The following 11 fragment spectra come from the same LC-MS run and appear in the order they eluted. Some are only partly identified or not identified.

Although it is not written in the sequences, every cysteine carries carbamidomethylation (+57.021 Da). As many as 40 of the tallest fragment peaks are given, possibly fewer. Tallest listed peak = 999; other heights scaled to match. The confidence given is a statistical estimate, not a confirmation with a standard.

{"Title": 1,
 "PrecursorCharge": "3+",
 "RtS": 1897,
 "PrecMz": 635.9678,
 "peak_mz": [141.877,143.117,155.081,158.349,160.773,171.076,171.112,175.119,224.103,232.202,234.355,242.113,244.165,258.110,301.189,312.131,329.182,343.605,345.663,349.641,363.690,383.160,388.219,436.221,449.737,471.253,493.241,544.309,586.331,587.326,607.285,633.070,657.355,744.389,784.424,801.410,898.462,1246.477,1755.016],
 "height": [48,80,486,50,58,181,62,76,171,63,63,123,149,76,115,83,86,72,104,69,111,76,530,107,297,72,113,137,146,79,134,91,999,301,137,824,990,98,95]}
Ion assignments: 244.165 y(2), 301.189 y(3), 388.219 y(4), 544.309 y(6), 657.355 y(7), 329.182 y(7)²⁺, 744.389 y(8), 801.410 y(9), 898.462 y(10), 449.737 y(10)²⁺, 383.160 b(4), 363.690 y(8)-H2O²⁺, 242.113 a(3), 155.081 internal GP, 171.076 internal P(ox)G, 258.110 internal GSP(ox), 436.221 internal PP(ox)GPA, 493.241 internal PP(ox)GPAG
Plausible peptides:
1. DGPP(ox)GPAGNTGAPGSP(ox)GVSGPK (very low, 35%)
2. something unlisted (moderate, 65%)

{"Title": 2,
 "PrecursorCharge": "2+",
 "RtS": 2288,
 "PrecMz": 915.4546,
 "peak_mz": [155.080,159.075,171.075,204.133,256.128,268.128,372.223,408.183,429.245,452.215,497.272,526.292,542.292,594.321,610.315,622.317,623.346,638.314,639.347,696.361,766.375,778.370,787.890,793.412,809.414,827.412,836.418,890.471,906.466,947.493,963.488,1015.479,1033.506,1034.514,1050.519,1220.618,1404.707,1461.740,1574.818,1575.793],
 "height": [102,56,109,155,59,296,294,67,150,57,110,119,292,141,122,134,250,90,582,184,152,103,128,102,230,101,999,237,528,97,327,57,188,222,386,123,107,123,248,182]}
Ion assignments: 204.133 y(2), 372.223 y(4), 429.245 y(5), 542.292 y(6), 639.347 y(7), 696.361 y(8), 809.414 y(9), 906.466 y(10), 963.488 y(11), 1050.519 y(12), 1220.618 y(14), 1404.707 y(16), 1461.740 y(17), 787.890 y(18)²⁺, 836.418 y(19)²⁺, 159.075 b(2), 256.128 b(3), 622.317 y(7)-NH3, 827.412 y(19)-H2O²⁺, 408.183 b(5)-H2O, 155.080 internal GP, 171.075 internal P(ox)G, 268.128 internal GPP(ox), 452.215 internal PP(ox)GPS
Plausible peptides:
1. TGPP(ox)GPSGISGPP(ox)GPP(ox)GPAGK (moderate, 70%)
2. something unlisted (very low, 30%)

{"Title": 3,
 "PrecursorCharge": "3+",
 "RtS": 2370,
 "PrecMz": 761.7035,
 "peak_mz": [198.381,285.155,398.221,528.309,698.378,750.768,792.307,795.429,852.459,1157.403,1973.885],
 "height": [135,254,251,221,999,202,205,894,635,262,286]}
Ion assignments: 528.309 y(5), 698.378 y(7), 795.429 y(8), 398.221 y(8)²⁺, 852.459 y(9), 285.155 internal QGV
Plausible peptides:
1. GEGGPP(ox)GVAGPP(ox)GGSGPAGPP(ox)GPQGVK (very low, 25%)
2. something unlisted (moderate, 75%)

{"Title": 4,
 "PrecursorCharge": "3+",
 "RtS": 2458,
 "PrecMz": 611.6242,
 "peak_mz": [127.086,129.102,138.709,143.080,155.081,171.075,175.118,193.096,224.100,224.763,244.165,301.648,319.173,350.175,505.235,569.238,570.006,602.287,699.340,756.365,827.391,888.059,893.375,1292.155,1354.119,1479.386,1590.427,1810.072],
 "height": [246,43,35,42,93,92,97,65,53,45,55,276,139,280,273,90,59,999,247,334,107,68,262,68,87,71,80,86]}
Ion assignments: 175.118 y(1), 319.173 y(3), 505.235 y(5), 602.287 y(6), 301.648 y(6)²⁺, 699.340 y(7), 350.175 y(7)²⁺, 756.365 y(8), 827.391 y(9), 155.081 b(2), 569.238 b(6), 893.375 b(10), 127.086 a(2), 143.080 internal P(ox)G-CO, 171.075 internal P(ox)G
Plausible peptides:
1. GPP(ox)GPM(ox)GPP(ox)GLAGPPGESGR (very low, 30%)
2. GPP(ox)GP(ox)MGPP(ox)GLAGPPGESGR (very low, 15%)
3. GP(ox)P(ox)GPMGPP(ox)GLAGPPGESGR (very low, 15%)
4. something unlisted (low, 40%)

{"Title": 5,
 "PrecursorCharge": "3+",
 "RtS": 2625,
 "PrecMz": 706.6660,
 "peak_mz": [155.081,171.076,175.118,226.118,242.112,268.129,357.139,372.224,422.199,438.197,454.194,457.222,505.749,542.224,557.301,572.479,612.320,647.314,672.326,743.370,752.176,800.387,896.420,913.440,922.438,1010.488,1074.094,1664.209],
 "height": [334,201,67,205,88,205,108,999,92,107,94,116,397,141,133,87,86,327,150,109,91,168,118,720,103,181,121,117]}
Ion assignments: 372.224 y(4), 557.301 y(6), 672.326 y(7), 743.370 y(8), 800.387 y(9), 913.440 y(10), 457.222 y(10)²⁺, 1010.488 y(11), 505.749 y(11)²⁺, 357.139 b(4), 454.194 b(5), 896.420 y(10)-NH3, 155.081 internal GP, 171.076 internal P(ox)G, 226.118 internal QP, 242.112 internal P(ox)GA, 268.129 internal P(ox)GP, 542.224 internal P(ox)GADGQ
Plausible peptides:
1. GEP(ox)GPPGPAGFAGPP(ox)GADGQPGAK (very low, 35%)
2. something unlisted (moderate, 65%)

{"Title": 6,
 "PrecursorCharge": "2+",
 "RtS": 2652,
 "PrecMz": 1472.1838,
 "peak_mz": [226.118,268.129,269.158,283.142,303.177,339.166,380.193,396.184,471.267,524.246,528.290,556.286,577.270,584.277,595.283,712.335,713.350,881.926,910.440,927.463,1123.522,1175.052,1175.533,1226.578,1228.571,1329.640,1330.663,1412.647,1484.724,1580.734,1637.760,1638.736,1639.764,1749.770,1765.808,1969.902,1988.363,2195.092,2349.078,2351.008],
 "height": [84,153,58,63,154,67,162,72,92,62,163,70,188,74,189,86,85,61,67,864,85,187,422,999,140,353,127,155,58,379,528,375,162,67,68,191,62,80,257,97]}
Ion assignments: 303.177 y(3), 471.267 y(5), 528.290 y(6), 927.463 y(10), 1226.578 y(13), 1412.647 y(15), 1580.734 y(17), 1637.760 y(18), 1765.808 y(19), 1969.902 y(21), 2349.078 y(25), 1175.052 y(25)²⁺, 268.129 b(3), 396.184 b(5), 524.246 b(7), 595.283 b(8), 910.440 y(10)-NH3, 577.270 b(8)-H2O, 226.118 internal PQ, 283.142 internal GPQ, 339.166 internal PP(ox)GA, 380.193 internal PGPQ
Plausible peptides:
1. GPP(ox)GAAGAPGPQGFQGPAGEP(ox)GEP(ox)GQTGPAGAR (very low, 35%)
2. something unlisted (moderate, 65%)

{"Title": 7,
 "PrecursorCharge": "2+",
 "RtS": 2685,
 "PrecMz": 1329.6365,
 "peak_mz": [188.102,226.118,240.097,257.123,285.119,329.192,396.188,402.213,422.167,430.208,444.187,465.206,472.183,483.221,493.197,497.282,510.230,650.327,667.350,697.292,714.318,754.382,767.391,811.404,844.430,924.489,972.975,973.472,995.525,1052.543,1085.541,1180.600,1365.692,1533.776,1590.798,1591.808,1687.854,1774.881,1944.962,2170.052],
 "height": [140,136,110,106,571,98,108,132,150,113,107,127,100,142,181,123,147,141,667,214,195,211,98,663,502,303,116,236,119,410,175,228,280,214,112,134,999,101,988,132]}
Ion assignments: 329.192 y(3), 497.282 y(5), 667.350 y(7), 754.382 y(8), 811.404 y(9), 924.489 y(10), 995.525 y(11), 1052.543 y(12), 1180.600 y(13), 1365.692 y(15), 1533.776 y(17), 767.391 y(17)²⁺, 1590.798 y(18), 1687.854 y(19), 844.430 y(19)²⁺, 1774.881 y(20), 1944.962 y(22), 972.975 y(22)²⁺, 2170.052 y(25), 1085.541 y(25)²⁺, 714.318 b(8), 650.327 y(7)-NH3, 472.183 b(5)-NH3, 697.292 b(8)-NH3, 226.118 internal PGA, 257.123 internal QQ, 285.119 internal P(ox)GN, 396.188 internal PGAP(ox)G, 483.221 internal PGAP(ox)GS, 510.230 internal P(ox)GNPGA, 973.472 y(22)²⁺ isotope, 1591.808 y(18) isotope
Plausible peptides:
1. GFP(ox)GNPGAP(ox)GSPGPAGQQGAIGSP(ox)GPAGPR (moderate, 70%)
2. something unlisted (very low, 30%)

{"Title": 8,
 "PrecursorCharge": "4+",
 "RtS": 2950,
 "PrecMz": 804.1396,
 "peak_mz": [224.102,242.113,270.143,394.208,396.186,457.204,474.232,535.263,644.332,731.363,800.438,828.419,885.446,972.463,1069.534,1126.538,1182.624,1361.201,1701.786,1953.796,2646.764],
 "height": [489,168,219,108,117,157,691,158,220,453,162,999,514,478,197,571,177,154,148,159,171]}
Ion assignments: 474.232 y(4), 644.332 y(6), 731.363 y(7), 828.419 y(8), 885.446 y(9), 972.463 y(10), 1069.534 y(11), 535.263 y(11)²⁺, 1126.538 y(12), 242.113 b(3), 396.186 b(5), 457.204 y(4)-NH3, 224.102 b(3)-H2O, 270.143 internal P(ox)GV
Plausible peptides:
1. GPSGPP(ox)GPDGNKGEP(ox)GVVGAVGTAGPSGPSGLP(ox)GER (very low, 35%)
2. something unlisted (moderate, 65%)

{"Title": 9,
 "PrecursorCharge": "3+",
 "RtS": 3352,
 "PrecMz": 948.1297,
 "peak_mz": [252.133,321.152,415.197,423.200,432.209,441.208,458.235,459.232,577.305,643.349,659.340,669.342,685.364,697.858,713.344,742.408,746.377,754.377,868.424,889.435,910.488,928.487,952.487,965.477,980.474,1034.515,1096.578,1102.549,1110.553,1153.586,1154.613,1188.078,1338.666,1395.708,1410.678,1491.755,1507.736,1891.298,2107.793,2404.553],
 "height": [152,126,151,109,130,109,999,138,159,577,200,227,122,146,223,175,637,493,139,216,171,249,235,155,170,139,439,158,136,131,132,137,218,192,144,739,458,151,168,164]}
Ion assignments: 458.235 y(4), 643.349 y(6), 742.408 y(7), 928.487 y(9), 1096.578 y(11), 1153.586 y(12), 577.305 y(12)²⁺, 669.342 y(14)²⁺, 697.858 y(15)²⁺, 1507.736 y(16), 754.377 y(16)²⁺, 1110.553 y(23)²⁺, 441.208 y(4)-NH3, 910.488 y(9)-H2O, 252.133 internal GPP, 415.197 internal PP(ox)GF
Plausible peptides:
1. GEQGPPGPP(ox)GFQGLP(ox)GPSGPAGEVGKPGER (very low, 15%)
2. GEQGPP(ox)GPP(ox)GFQGLPGPSGPAGEVGKPGER (very low, 10%)
3. GEQGPP(ox)GPPGFQGLP(ox)GPSGPAGEVGKPGER (very low, 5%)
4. something unlisted (moderate, 70%)

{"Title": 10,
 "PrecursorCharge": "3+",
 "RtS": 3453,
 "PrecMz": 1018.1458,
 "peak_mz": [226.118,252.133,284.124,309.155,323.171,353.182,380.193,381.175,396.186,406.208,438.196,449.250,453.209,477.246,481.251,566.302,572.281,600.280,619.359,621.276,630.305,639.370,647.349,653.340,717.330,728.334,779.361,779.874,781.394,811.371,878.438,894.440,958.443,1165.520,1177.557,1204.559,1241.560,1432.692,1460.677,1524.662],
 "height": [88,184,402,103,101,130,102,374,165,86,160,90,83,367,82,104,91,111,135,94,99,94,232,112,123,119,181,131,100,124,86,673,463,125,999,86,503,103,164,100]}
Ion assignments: 630.305 y(6), 717.330 y(7), 958.443 y(10), 1241.560 y(13), 621.276 y(13)²⁺, 1524.662 y(16), 811.371 y(17)²⁺, 647.349 b(8), 566.302 y(6)-CH4SO, 653.340 y(7)-CH4SO, 781.394 y(9)-CH4SO, 894.440 y(10)-CH4SO, 1177.557 y(13)-CH4SO, 1460.677 y(16)-CH4SO, 619.359 a(8), 226.118 internal PGA, 252.133 internal PGP, 284.124 internal PGE, 309.155 internal GPPG, 323.171 internal PPGA, 380.193 internal QGPP, 381.175 internal PPGE, 396.186 internal P(ox)GPQ, 406.208 internal PGPPG, 438.196 internal PGEPG, 453.209 internal P(ox)GPQG, 477.246 internal PGPPGA, 600.280 internal P(ox)GPQGF
Plausible peptides:
1. GLPGPPGAP(ox)GPQGFQGPPGEPGEP(ox)GASGPM(ox)GPR (very low, 20%)
2. GLPGPPGAP(ox)GPQGFQGPPGEPGEP(ox)GASGP(ox)MGPR (very low, 5%)
3. GLPGPPGAP(ox)GPQGFQGPPGEPGEP(ox)GASGPMGP(ox)R (very low, 5%)
4. something unlisted (moderate, 70%)

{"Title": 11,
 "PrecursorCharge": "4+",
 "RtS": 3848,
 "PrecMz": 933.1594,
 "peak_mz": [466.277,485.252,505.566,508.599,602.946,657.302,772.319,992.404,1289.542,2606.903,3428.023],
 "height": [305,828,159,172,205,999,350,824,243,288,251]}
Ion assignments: nothing assigned
Plausible peptides: unidentified

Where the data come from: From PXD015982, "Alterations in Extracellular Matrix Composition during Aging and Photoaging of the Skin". Sample origin: Homo sapiens. Sample conditions: material: skin, forearm (sun-exposed); extract: insoluble ECM fraction (CNBr digest). Enzymatic digestion was performed using trypsin. Tandem mass spectra were obtained on LTQ Orbitrap Velos by means of HCD fragmentation.